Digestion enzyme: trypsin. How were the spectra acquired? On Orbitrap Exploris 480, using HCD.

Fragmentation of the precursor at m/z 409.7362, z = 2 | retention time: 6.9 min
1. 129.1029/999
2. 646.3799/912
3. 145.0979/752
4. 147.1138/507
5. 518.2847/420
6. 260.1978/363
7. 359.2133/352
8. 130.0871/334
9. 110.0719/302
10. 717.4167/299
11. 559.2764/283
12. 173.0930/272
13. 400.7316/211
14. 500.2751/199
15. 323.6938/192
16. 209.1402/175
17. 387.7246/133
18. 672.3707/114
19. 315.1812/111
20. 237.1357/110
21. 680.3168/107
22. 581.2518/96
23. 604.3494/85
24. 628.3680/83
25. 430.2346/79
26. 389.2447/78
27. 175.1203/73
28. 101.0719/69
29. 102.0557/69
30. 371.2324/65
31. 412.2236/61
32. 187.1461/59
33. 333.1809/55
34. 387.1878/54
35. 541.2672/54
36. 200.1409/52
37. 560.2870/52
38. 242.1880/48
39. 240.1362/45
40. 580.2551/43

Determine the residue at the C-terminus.
K, that is, lysine.

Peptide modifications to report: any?
No, there is none to report.

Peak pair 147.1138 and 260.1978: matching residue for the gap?
The gap comes to 113.0840. The residue that fits is leucine or isoleucine (L/I), residue mass 113.0841.

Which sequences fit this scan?
TAKEELK
Confidence: 99%

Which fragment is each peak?
102.0557 [E immonium] | 129.1029 [y1-H2O] | 130.0871 [y1-NH3] | 145.0979 [a2] | 147.1138 [y1] | 173.0930 [b2] | 200.1409 [internal AK] | 242.1880 [y2-H2O] | 260.1978 [y2] | 315.1812 [y5-NH3++] | 323.6938 [y5++] | 359.2133 [y6++] | 371.2324 [y3-H2O] | 387.1878 [internal KEE] | 389.2447 [y3] | 400.7316 [prec-H2O++] | 412.2236 [b4-H2O] | 430.2346 [b4] | 500.2751 [y4-H2O] | 518.2847 [y4] | 541.2672 [b5-H2O] | 559.2764 [b5] | 628.3680 [y5-H2O] | 646.3799 [y5] | 717.4167 [y6]

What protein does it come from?
Alpha-hydroxy-acid oxidizing enzyme (C3Y92_10185, A0A4P6HLU6, Solidesulfovibrio carbinolicus), residues 9 to 15.

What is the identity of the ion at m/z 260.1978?
The ion y2 accounts for m/z 260.1978: the last 2 residues (LK), charge 1+.

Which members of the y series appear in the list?
y1, y2, y3, y4, y5 and y6.

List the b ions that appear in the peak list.
b2, b4 and b5.